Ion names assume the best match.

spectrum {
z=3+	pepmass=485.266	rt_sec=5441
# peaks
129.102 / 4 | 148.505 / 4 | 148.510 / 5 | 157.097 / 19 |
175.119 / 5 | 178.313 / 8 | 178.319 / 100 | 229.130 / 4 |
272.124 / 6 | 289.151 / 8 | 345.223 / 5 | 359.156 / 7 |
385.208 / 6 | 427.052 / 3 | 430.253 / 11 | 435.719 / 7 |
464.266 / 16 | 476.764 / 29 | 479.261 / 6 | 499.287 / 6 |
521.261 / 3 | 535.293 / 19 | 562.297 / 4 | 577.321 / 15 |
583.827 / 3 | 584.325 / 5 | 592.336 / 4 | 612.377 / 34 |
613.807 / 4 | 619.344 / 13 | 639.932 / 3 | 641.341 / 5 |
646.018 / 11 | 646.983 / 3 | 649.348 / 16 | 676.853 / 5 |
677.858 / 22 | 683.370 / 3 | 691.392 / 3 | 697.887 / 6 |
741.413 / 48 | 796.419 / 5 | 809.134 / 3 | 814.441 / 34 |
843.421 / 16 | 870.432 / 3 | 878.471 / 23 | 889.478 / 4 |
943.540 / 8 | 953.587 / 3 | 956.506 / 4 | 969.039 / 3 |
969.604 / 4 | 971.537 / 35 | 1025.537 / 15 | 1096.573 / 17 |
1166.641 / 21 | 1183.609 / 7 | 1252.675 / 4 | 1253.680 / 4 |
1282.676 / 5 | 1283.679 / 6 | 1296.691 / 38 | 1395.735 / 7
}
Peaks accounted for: 175.119: y1; 535.293: y9^2+; 649.348: y11^2+; 677.858: y12^2+; 430.253: z4; 577.321: z5; 843.421: z7; 956.506: z8; 1166.641: z10; 583.827: z10^2+; 641.341: z11^2+; 157.097: b2; 272.124: b3; 385.208: b4; 289.151: c3; 499.287: c5; 612.377: c6; 741.413: c7; 878.471: c8; 1025.537: c9; 1096.573: c10; 1183.609: c11; 1296.691: c12; 1282.676: z11+H; 129.102: a2; 479.261: precursor-H2O^3+; 1283.679: z11+H isotope
Assignment: VGDLPLEHFASLR (0.99)
Modifications: none
Chemical formula: C66H104N18O19
Intensity explained: 51%
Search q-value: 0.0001
Residues the ladder does not order: none

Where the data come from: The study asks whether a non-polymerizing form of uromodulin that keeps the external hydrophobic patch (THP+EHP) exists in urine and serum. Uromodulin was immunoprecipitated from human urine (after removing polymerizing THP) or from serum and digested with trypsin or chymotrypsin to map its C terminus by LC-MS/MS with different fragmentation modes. Conditions of this sample: organism: Homo sapiens; method: Orbitrap Fusion Lumos, trypsin digest, EThcD. Enzyme: trypsin. Method used for fragmentation: EThcD.